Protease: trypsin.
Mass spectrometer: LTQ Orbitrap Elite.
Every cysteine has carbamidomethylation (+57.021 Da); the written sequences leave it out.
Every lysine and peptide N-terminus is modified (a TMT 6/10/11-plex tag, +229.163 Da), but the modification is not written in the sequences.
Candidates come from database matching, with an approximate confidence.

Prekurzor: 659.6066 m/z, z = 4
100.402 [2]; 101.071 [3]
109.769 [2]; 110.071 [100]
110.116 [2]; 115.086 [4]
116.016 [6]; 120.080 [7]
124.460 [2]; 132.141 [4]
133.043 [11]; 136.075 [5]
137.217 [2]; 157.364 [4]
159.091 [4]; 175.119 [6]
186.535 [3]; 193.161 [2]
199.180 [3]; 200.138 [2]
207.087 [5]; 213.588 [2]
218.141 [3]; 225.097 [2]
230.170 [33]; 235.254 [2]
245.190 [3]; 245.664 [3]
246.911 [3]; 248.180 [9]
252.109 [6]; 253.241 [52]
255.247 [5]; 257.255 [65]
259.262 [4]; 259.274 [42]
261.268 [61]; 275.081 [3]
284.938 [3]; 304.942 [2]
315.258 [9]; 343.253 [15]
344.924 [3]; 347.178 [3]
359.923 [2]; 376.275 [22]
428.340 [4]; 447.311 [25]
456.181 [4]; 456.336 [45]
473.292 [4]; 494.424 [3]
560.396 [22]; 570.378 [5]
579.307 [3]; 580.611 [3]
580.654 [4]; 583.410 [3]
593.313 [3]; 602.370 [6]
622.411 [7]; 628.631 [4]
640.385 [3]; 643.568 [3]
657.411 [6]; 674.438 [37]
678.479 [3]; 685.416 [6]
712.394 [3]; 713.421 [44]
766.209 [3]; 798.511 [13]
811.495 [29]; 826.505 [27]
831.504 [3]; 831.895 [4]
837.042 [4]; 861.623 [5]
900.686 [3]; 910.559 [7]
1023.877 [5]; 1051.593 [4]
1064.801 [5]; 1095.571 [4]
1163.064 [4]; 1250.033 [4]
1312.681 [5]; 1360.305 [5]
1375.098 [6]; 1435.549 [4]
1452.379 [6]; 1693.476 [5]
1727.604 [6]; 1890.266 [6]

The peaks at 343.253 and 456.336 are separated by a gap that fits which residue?
Difference 113.083, in line with leucine or isoleucine (L/I) (residue mass 113.084).

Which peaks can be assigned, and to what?
101.071 = Q immonium, 110.071 = H immonium, 133.043 = C(cam) immonium, 207.087 = internal HS-18, 225.097 = internal HS, 230.170 = tag ion, 252.109 = internal HN, 275.081 = internal CN, 315.258 = a1, 343.253 = b1, 376.275 = y1, 428.340 = a2, 447.311 = y2, 456.336 = b2, 560.396 = y3, 657.411 = y4-17, 674.438 = y4, 713.421 = b4, 798.511 = a5, 811.495 = y5, 826.505 = b5, 910.559 = y6

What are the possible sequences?
LLPCLHSLCNQCVHNLAK (0.99)

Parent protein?
Uncharacterized protein (MGAL_10B009204, A0A8B6ENC1), residues 40 to 57.

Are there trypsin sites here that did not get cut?
Zero missed sites.